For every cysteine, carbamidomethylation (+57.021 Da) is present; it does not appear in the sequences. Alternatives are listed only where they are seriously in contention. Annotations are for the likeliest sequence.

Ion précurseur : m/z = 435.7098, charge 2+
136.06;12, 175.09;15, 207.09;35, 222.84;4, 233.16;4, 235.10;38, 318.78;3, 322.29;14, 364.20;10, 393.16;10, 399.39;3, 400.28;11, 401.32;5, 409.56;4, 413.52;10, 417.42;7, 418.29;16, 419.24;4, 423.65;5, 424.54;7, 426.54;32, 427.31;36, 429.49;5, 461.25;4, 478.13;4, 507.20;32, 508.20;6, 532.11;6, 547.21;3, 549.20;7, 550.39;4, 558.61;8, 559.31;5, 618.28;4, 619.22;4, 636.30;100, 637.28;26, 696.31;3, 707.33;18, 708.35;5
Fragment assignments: 175.09 (y1); 322.29 (y2); 393.16 (y3); 507.20 (y4); 636.30 (y5); 318.78 (y5(2+)); 707.33 (y6); 235.10 (b2); 364.20 (b3); 478.13 (b4); 549.20 (b5); 696.31 (b6); 618.28 (y5-H2O); 619.22 (y5-NH3); 461.25 (b4-NH3); 532.11 (b5-NH3); 207.09 (a2); 426.54 (precursor-H2O(2+)); 508.20 (y4 M+1); 637.28 (y5 M+1); 708.35 (y6 M+1)
Peptide matches: {"YAENAFR": 0.99}
Theoretical neutral mass: 869.4032 Da
Mass error: +2.2 ppm
Explained intensity: 71%
Backbone bonds with an ion: 6 of 6
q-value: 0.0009
Protein: UspA domain-containing protein (A0A8W8M4A3)
Protein's organism: Magallana gigas
Neutral mass: 869.405 Da

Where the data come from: Taxonomy: Magallana gigas. Sample conditions: material: gill mitochondria; extract: phosphoprotein-enriched mitochondrial proteins. The sample was digested using trypsin. Fragment tolerance: 0.5 m/z.